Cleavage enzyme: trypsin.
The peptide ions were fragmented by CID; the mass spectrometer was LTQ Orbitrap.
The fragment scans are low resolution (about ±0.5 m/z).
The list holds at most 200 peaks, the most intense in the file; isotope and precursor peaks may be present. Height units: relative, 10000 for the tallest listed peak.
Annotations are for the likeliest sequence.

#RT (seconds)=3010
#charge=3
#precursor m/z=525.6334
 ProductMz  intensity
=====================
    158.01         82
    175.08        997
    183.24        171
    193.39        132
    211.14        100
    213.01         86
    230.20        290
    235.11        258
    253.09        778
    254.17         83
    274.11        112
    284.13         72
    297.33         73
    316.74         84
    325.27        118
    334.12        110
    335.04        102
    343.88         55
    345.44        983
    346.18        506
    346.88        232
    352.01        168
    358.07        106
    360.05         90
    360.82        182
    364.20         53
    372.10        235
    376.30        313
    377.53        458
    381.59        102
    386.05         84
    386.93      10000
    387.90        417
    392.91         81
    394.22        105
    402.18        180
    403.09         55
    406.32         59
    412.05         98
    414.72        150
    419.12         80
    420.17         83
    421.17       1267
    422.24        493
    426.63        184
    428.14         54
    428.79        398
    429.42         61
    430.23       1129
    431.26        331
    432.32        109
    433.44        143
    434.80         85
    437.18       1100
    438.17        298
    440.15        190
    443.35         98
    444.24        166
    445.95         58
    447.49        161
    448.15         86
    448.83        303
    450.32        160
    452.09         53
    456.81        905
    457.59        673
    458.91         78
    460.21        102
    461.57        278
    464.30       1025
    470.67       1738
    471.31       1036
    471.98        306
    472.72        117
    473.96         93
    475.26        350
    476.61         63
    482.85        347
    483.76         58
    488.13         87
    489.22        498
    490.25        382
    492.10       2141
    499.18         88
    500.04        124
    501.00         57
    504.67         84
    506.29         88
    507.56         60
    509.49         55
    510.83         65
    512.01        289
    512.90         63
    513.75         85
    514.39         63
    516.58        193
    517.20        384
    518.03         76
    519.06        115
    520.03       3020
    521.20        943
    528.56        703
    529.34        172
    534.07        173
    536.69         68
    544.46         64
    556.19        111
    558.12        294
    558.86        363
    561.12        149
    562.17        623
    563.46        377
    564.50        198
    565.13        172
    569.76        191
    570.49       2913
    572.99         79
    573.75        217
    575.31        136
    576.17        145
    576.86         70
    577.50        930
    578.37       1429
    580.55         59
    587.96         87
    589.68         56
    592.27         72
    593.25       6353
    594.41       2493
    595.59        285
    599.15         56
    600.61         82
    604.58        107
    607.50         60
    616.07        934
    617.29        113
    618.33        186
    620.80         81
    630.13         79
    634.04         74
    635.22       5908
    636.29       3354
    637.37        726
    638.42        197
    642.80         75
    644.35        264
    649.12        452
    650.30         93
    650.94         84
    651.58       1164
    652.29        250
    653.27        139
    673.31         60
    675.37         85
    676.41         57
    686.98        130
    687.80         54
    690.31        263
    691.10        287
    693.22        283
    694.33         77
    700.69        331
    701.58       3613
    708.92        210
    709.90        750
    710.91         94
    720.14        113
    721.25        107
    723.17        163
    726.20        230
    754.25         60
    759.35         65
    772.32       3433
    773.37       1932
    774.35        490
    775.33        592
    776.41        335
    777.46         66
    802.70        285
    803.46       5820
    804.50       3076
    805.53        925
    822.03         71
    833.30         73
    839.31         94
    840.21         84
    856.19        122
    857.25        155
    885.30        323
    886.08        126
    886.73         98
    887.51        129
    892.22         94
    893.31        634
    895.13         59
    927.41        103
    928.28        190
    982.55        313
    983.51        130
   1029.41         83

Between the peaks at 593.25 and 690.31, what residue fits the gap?
For a gap of 97.06, the match is proline (P), with residue mass 97.05.

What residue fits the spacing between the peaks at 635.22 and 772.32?
Taking the difference yields 137.10, in agreement with histidine (H), residue mass 137.06.

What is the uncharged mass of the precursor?
Take the m/z, subtract 1.00728, multiply what remains by 3, and you get 1573.878 Da.

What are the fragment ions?
175.08 y1 +R
421.17 y3 +FV
635.22 y5 +DV
772.32 y6 +H
386.93 y6^2+
982.55 y8 +PL
492.10 y8^2+
430.23 b2 +(+229.16)-SI
593.25 b3 +Y
690.31 b4 +P
803.46 b5 +L
470.67 b6^2+ +H
577.50 b8^2+ +DV
651.58 b9^2+ +F
422.24 y3 13C
431.26 b2 13C
594.41 b3 13C
773.37 y6 13C
804.50 b5 13C
983.51 y8 13C

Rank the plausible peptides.
(+229.16)-SIYPLHDVFVR
Confidence: firm

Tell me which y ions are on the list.
y1, y3, y5, y6 and y8.